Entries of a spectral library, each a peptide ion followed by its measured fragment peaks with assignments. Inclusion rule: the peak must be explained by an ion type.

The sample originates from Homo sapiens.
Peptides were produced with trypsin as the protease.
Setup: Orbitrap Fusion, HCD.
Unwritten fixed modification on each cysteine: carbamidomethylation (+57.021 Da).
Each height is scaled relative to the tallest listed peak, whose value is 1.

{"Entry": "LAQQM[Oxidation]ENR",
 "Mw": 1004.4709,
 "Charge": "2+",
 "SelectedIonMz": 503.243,
 "ions": [[157.1335,0.641,"a(2)"],[158.0919,0.181,"y(1)-NH3"],[175.1190,1.000,"y(1)"],[185.1281,0.377,"b(2)"],[272.1344,0.087,"y(2)-NH3"],[289.1585,0.378,"y(2)"],[313.1868,0.131,"b(3)"],[338.1466,0.115,"y(5)-H2O^2+"],[402.1768,0.605,"y(6)-H2O^2+"],[418.2021,0.311,"y(3)"],[501.2433,0.377,"y(4)-CH4SO"],[565.2387,0.539,"y(4)"],[629.3011,0.860,"y(5)-CH4SO"],[675.2878,0.133,"y(5)-H2O"],[676.2681,0.126,"y(5)-NH3"],[693.2982,0.792,"y(5)"],[757.3615,0.838,"y(6)-CH4SO"],[804.3291,0.312,"y(6)-NH3"],[821.3599,0.551,"y(6)"],[828.3953,0.614,"y(7)-CH4SO"],[892.3939,0.479,"y(7)"]]}
Probability correct: 0.99

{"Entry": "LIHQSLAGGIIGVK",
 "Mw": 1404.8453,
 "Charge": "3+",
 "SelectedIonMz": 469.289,
 "ions": [[129.1014,0.288,"y(1)-H2O"],[130.0858,0.146,"y(1)-NH3"],[147.1121,0.332,"y(1)"],[199.1797,0.301,"a(2)"],[227.1745,0.122,"b(2)"],[228.1343,0.169,"internal GGI"],[246.1807,0.100,"y(2)"],[299.1721,0.099,"internal LAGG"],[303.2032,0.656,"y(3)"],[353.1571,0.155,"internal HQS"],[364.2345,0.273,"b(3)"],[379.2108,0.105,"internal IHQ"],[416.2879,0.587,"y(4)"],[492.2936,0.201,"b(4)"],[551.3268,0.173,"a(5)"],[561.3152,0.436,"b(5)-H2O"],[562.3078,0.135,"b(5)-NH3"],[579.3250,0.634,"b(5)"],[586.3943,0.267,"y(6)"],[643.4151,1.000,"y(7)"],[692.4167,0.159,"b(6)"],[714.4496,0.577,"y(8)"],[877.4835,0.127,"b(9)"]]}
Probability correct: 0.99